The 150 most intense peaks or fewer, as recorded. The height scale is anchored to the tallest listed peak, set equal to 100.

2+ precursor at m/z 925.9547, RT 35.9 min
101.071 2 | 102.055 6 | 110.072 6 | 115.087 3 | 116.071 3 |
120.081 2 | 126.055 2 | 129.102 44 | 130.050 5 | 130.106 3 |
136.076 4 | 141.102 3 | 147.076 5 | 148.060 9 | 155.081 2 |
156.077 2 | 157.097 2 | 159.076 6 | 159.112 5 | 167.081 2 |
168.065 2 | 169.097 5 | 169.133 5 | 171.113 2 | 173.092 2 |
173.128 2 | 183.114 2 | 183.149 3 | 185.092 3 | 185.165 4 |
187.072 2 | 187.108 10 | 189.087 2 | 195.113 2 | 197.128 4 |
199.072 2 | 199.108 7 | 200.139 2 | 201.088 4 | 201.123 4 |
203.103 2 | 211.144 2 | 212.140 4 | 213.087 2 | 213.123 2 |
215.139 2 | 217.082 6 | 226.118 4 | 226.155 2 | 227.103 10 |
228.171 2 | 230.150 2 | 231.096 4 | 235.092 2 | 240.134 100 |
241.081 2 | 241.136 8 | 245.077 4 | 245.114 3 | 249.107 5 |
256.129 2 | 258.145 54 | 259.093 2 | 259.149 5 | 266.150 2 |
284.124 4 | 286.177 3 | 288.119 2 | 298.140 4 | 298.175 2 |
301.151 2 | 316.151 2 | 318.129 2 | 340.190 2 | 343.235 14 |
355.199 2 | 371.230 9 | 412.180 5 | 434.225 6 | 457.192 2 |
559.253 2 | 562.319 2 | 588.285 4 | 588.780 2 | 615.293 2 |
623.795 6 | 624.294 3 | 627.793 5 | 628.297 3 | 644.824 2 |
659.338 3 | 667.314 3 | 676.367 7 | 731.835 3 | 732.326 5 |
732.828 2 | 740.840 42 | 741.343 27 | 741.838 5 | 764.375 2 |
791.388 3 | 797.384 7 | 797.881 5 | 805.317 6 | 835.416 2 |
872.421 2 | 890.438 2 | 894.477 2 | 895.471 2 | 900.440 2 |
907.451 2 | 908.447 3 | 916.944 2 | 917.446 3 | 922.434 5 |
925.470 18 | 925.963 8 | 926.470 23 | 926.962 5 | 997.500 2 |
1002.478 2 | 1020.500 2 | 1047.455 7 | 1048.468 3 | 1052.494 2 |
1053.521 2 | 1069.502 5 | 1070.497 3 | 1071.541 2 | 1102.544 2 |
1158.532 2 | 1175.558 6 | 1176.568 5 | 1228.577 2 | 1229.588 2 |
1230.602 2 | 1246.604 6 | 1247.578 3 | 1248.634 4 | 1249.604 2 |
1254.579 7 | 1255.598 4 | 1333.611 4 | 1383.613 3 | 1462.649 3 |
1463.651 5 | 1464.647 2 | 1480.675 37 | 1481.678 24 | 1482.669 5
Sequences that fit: {"ASVIPEGQFMDNKKASE": "99%"}
Modified residues: none
Monoisotopic mass: 1849.8880 Da
Precursor error: +3.7 ppm
Explained intensity: 60%
Bonds covered: 14 of 16
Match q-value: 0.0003
Precursor neutral mass: 1849.895 Da
Matched peaks: 101.071 imm(Q), 102.055 imm(E), 120.081 imm(F), 130.050 y1-H2O+, 148.060 y1+, 159.076 b2+, 159.112 internal SV-CO, 169.097 internal SV-H2O, 183.149 internal IP-CO, 187.072 internal EG, 187.108 internal SV, 199.108 internal PE-CO, 200.139 internal KA, 211.144 internal IP, 217.082 y2-H2O+, 227.103 internal PE, 230.150 a3+, 235.092 y2+, 240.134 b3-H2O+, 241.136 b3-H2O+ isotope, 258.145 b3+, 259.149 b3+ isotope, 284.124 internal PEG, 288.119 y3-H2O+, 340.190 internal IPE, 343.235 a4+, 371.230 b4+, 412.180 internal PEGQ, 434.225 y4+, 559.253 internal PEGQF, 562.319 y5+, 627.793 y11++, 628.297 y11++ isotope, 659.338 y6-NH3+, 676.367 y6+, 731.835 y13-H2O++, 732.326 y13-NH3++, 732.828 y13-NH3++ isotope, 740.840 y13++, 741.343 y13++ isotope, 741.838 y13++ 2nd isotope, 791.388 y7+, 797.384 y14++, 797.881 y14++ isotope, 890.438 y16++, 916.944 parent-H2O++, 917.446 parent-NH3++, 922.434 y8+, 1069.502 y9+, 1070.497 y9+ isotope, 1254.579 y11+, 1383.613 y12+, 1463.651 y13-NH3+, 1464.647 y13-NH3+ isotope, 1480.675 y13+, 1481.678 y13+ isotope, 1482.669 y13+ 2nd isotope

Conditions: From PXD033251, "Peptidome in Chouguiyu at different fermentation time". The sample analysed here came from Siniperca chuatsi. Sample details: material: fermented fish (Chouguiyu); treatment: spontaneous fermentation; time: 8 days fermentation; extract: peptide extract (0.01 M HCl, ethanol deproteinised). Proteolytic digestion was not part of the sample preparation. Spectra were acquired by HCD fragmentation; the instrument was Q Exactive HF.